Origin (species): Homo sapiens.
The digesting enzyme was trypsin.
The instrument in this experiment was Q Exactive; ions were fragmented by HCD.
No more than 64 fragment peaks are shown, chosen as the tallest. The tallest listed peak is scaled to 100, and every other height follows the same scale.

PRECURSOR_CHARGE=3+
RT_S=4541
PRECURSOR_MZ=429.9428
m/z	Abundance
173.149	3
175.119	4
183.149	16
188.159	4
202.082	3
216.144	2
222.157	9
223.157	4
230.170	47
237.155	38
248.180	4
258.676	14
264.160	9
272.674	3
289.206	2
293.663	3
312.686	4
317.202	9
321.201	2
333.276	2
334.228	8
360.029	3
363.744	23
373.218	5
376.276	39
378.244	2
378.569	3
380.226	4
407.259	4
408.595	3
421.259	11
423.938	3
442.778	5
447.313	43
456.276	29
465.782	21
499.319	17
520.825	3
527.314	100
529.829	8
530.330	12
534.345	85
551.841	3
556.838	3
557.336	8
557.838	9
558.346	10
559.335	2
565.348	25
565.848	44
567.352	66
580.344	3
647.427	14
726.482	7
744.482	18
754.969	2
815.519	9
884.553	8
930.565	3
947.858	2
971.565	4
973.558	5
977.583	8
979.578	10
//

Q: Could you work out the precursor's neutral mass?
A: 1286.807 Da, calculated as (m/z − 1.00728) × 3.

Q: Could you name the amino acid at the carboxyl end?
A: The residue is lysine (K).

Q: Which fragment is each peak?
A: 230.17 [intact tag], 237.16 [b2^2], 264.16 [b3-NH3^2], 272.67 [b3^2], 289.21 [a1], 312.69 [b4-NH3^2], 317.20 [b1], 321.20 [b4^2], 376.28 [y1], 421.26 [b6^2], 423.94 [parent-H2O^3], 447.31 [y2], 456.28 [b2-NH3], 527.31 [b3-NH3], 534.35 [y3], 647.43 [y4], 744.48 [y5], 815.52 [y6]

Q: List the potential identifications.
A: (tmt)-SRAPISAK(tmt)
How sure: 99%

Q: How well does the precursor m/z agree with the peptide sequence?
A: Error -0.8 ppm vs. calculated m/z 429.9431.